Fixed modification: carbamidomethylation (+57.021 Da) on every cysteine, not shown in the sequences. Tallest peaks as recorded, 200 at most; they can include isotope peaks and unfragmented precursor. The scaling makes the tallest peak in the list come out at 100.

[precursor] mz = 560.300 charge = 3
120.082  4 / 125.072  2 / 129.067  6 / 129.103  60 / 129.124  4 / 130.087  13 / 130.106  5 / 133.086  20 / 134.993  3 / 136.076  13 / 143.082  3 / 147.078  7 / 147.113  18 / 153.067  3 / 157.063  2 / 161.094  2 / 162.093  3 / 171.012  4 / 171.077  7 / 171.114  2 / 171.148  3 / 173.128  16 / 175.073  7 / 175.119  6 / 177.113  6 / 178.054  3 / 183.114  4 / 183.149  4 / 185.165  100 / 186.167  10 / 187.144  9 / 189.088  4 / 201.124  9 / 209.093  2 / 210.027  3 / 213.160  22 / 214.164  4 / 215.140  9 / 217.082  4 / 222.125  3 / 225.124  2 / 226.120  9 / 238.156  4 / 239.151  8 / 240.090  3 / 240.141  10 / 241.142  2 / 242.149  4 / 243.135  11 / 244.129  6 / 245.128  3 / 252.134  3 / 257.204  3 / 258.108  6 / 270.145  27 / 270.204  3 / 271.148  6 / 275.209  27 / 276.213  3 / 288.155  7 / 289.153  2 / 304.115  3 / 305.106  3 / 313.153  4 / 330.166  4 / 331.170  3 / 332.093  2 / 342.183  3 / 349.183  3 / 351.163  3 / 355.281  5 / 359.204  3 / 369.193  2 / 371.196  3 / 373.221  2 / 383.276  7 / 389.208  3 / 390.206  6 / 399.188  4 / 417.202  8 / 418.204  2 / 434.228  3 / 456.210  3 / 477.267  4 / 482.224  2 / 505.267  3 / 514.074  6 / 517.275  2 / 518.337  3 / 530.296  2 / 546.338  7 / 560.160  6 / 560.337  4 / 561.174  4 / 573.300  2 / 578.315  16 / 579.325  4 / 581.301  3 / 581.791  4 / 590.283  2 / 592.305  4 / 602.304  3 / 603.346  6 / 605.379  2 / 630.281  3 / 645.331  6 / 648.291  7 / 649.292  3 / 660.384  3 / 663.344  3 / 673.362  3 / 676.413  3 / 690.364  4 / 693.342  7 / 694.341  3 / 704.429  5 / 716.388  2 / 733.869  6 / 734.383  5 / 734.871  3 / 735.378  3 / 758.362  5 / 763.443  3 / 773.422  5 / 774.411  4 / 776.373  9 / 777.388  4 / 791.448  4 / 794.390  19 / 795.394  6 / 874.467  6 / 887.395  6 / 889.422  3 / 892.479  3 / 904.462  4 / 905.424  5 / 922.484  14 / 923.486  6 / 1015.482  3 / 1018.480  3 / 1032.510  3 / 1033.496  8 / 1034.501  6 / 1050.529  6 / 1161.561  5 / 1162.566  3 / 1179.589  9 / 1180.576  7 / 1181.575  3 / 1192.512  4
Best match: VISSIEQKTDTSDKK [near certain]
Modified residues: none
Formula: C70H123N19O28
Monoisotopic mass: 1677.8785 Da
Intensity explained: 43%
Source protein: 14-3-3 protein theta (Ywhaq, P68254)
Protein positions: 61-75
Organism: Mus musculus
Precursor neutral mass: 1677.878 Da
Order not shown by the fragments: V1-I2, S3-I5, E6-Q7
Peak labels:
147.11  y1 +K
275.21  y2 +K
477.27  y4 +SD
578.32  y5 +T
693.34  y6 +D
794.39  y7 +T
922.48  y8 +K
1179.59  y10 +EQ
733.87  y13^2 +SSI
213.16  b2 +VI
645.33  b12^2
129.10  y1-H2O
130.09  y1-NH3
776.37  y7-H2O
185.17  a2
270.15  int(ISS-H2O)
288.16  int(ISS)
304.12  int(DTS)
330.17  int(SIE)
130.11  y1-H2O iso1
186.17  a2 iso1
214.16  b2 iso1
271.15  int(ISS-H2O) iso1
276.21  y2 iso1
694.34  y6 iso1
795.39  y7 iso1
923.49  y8 iso1

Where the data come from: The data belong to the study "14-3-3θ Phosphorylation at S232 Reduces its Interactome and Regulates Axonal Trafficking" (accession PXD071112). Species sampled: Mus musculus. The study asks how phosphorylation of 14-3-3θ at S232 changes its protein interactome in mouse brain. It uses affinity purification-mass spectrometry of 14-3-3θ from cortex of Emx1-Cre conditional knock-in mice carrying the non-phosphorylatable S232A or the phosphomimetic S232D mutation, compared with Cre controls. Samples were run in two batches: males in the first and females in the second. Recorded for this sample: material: cerebral cortex; genotype: Cre control; sex: female; time: 3 months of age; extract: anti-14-3-3θ immunoprecipitation. Proteolysis: trypsin. Data were collected with HCD fragmentation on LTQ Orbitrap Velos.